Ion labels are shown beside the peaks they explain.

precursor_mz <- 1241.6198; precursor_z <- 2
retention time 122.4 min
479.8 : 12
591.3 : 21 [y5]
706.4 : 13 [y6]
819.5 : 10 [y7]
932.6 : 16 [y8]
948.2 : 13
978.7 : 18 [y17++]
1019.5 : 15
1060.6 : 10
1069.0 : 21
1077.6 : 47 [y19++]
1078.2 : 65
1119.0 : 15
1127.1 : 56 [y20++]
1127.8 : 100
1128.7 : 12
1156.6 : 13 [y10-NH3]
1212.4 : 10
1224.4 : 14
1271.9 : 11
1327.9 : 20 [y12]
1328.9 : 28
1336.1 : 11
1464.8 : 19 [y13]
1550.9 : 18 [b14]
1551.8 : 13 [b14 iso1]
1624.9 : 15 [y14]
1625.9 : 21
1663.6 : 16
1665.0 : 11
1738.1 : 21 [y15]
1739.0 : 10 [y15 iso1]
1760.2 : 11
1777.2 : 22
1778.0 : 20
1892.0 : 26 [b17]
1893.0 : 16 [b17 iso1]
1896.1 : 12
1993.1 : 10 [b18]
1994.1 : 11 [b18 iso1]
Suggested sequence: NDVPTFAIC(cam)HGPQILIDTDDLK [0.99]
Modified residues: carbamidomethylation on C9
Theoretical neutral mass: 2481.2210 Da
Matched intensity: 45%
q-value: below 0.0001
Protein: Uncharacterized protein SAV1875 (SAV1875, P0A0K0)
Taxon: Staphylococcus aureus
Observed mass: 2481.225 Da
Residues whose order the peaks leave open: N1-D2, P4-T5, F6-A7, G11-I14, D19-K22

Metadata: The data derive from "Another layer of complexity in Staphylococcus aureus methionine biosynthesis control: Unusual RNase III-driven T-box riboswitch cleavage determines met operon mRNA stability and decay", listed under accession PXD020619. Source species: Staphylococcus aureus subsp. aureus str. Newman. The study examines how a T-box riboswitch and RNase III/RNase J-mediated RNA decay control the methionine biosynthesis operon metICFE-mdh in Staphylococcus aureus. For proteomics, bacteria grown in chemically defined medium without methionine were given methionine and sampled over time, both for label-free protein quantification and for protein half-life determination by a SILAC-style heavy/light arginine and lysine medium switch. Proteolytic enzyme: trypsin. Acquired with CID fragmentation. Fragments were measured at unit resolution, so match them within 0.5 m/z.